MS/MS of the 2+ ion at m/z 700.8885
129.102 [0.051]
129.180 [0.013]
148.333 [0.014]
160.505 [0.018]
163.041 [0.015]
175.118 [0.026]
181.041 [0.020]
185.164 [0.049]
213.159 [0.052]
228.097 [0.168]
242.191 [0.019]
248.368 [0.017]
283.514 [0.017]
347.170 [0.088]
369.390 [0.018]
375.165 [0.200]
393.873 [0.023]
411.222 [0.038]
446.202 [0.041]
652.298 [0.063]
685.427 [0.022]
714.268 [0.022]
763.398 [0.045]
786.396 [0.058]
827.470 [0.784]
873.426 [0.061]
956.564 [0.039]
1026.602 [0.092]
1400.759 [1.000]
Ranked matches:
1) (ac)-ANFAKPENALKR 0.90
Modified residues: acetylation on the N-terminus
Mass error: +3.7 ppm
Intensity explained: 78%
Bond coverage: 5 of 11
Neutral mass: 1399.762 Da
Fragment ions: 175.118 [y(1)], 228.097 [b(2)], 347.170 [a(3)], 375.165 [b(3)], 446.202 [b(4)], 827.470 [y(7)], 1026.602 [y(9)], 1400.759 [p]

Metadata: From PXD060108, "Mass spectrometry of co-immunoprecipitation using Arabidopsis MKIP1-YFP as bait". This one is from Arabidopsis thaliana. Co-immunoprecipitation with anti-YFP beads coupled to shotgun proteomics was used to identify proteins bound to the plastid protein MKIP1 in Arabidopsis lines expressing MKIP1-YFP, with untransformed wild-type (Col-0) plants as controls. Three independent experiments with multiple replicate plants were analysed separately. Sample conditions: strain: Col-0; extract: anti-YFP co-immunoprecipitate. Digestion protease: trypsin. Data were collected on Q Exactive. Fragment m/z values are singly charged equivalents where a charge could be assigned, and as recorded otherwise.